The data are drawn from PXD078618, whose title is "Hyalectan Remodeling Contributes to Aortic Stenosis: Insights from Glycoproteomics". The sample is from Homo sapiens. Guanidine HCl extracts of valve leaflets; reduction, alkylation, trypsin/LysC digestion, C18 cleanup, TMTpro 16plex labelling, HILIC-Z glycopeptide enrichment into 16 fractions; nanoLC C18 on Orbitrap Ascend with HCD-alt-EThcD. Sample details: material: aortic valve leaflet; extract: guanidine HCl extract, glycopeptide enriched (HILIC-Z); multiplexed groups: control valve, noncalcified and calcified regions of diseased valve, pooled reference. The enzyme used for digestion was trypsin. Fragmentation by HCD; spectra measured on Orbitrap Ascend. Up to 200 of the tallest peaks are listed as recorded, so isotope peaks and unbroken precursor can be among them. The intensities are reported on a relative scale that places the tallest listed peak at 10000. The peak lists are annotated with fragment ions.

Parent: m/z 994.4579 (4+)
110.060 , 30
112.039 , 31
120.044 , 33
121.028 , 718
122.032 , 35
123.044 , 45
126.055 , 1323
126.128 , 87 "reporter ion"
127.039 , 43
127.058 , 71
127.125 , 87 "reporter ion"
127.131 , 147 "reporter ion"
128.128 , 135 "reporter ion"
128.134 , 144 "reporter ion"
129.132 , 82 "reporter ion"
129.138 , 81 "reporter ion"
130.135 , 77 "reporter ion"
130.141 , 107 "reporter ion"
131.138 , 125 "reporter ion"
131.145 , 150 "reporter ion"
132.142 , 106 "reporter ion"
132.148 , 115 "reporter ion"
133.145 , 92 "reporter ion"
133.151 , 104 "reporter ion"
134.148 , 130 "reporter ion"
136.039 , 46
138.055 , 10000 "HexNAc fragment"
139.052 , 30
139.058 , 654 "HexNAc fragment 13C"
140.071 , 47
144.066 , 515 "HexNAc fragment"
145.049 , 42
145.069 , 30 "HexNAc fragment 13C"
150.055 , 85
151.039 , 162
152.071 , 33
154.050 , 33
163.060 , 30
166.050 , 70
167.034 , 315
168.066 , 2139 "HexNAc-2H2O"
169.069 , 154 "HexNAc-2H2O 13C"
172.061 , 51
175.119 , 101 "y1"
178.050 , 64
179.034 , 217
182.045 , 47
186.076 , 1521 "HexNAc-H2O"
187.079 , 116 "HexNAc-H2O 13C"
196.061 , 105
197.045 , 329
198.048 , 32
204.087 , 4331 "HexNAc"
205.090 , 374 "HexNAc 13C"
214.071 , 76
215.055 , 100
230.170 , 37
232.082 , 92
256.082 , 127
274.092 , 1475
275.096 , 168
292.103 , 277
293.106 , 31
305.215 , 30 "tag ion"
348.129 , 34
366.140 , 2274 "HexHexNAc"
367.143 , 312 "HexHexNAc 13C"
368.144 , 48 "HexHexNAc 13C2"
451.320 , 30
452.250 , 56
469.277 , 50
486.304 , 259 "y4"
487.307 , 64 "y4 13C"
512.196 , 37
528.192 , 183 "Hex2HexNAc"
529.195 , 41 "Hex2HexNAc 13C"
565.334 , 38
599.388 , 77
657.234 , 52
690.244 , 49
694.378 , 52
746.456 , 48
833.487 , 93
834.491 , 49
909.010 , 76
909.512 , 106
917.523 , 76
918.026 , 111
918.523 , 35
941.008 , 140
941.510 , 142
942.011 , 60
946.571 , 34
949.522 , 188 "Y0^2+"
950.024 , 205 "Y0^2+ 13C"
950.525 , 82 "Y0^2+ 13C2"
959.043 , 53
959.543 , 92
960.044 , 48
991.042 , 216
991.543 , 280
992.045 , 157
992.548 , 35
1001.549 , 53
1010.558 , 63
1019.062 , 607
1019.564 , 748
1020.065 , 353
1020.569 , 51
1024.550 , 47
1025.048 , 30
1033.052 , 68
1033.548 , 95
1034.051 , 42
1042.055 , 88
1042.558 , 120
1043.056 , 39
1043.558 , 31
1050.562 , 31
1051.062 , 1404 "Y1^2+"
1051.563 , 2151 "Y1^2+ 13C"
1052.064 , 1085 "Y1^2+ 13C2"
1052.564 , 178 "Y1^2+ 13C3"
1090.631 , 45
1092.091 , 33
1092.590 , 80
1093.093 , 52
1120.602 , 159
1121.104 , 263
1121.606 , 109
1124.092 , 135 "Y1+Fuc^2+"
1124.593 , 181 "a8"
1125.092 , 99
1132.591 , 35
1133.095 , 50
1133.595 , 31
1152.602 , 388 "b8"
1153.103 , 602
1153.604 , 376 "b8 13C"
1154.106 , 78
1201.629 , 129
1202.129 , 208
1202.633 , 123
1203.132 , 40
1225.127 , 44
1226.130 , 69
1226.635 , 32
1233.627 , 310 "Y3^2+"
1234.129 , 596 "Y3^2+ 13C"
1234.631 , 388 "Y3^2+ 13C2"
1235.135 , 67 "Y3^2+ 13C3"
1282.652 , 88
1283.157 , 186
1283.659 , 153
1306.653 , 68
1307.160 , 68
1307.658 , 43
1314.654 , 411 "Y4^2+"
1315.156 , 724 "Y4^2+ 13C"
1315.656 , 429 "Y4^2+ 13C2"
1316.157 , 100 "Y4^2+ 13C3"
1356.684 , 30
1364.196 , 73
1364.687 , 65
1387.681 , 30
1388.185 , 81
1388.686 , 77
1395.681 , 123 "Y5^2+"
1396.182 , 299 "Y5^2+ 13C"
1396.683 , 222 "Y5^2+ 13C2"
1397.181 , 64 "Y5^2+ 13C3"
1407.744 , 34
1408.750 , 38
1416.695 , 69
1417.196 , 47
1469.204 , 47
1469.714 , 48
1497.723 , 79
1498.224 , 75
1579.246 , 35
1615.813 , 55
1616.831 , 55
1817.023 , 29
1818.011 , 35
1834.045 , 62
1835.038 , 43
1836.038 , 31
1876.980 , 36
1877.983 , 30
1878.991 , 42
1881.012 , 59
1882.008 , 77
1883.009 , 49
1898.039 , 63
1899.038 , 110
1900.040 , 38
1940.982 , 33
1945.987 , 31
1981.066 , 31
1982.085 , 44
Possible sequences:
1) [+304.2071]-M[+15.9949]IENGSLSFLPTLR, glycosylated (about 2077 Da of glycan, composition uncertain) [probable, 90%]